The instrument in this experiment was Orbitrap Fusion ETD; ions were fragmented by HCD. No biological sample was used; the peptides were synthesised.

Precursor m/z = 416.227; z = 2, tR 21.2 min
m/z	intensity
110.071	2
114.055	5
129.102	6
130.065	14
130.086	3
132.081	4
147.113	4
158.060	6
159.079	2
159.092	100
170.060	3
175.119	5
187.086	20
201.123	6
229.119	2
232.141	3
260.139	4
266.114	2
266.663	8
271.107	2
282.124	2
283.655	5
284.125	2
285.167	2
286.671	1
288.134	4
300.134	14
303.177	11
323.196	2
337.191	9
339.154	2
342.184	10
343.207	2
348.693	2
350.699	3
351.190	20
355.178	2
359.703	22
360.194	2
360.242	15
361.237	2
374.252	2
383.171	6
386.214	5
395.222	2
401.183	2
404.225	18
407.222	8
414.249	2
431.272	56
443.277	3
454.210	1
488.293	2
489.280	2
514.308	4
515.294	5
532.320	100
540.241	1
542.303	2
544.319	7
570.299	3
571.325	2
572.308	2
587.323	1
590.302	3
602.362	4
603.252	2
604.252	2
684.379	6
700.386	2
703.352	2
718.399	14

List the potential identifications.
* [Acetyl]-AWTAGRK [85%]
* none of these [15%]

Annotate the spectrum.
532.320 -> y5 | 159.092 -> immonium W | 431.272 -> y4 | 359.703 -> y6(2+) | 351.190 -> y6-NH3(2+) | 300.134 -> b2 | 718.399 -> y6 | 266.663 -> y5(2+) | 407.222 -> prec-H2O(2+) | 129.102 -> y1-H2O | 383.171 -> b3-H2O | 114.055 -> b1 | 515.294 -> y5-NH3 | 386.214 -> internal TAGR | 260.139 -> internal WT-CO | 288.134 -> internal WT | 147.113 -> y1 | 514.308 -> y5-H2O | 350.699 -> y6-H2O(2+) | 130.086 -> y1-NH3 | 401.183 -> b3 | 282.124 -> b2-H2O | 343.207 -> y3-NH3 | 414.249 -> y4-NH3 | 700.386 -> y6-H2O | 285.167 -> internal AGR | 454.210 -> b4-H2O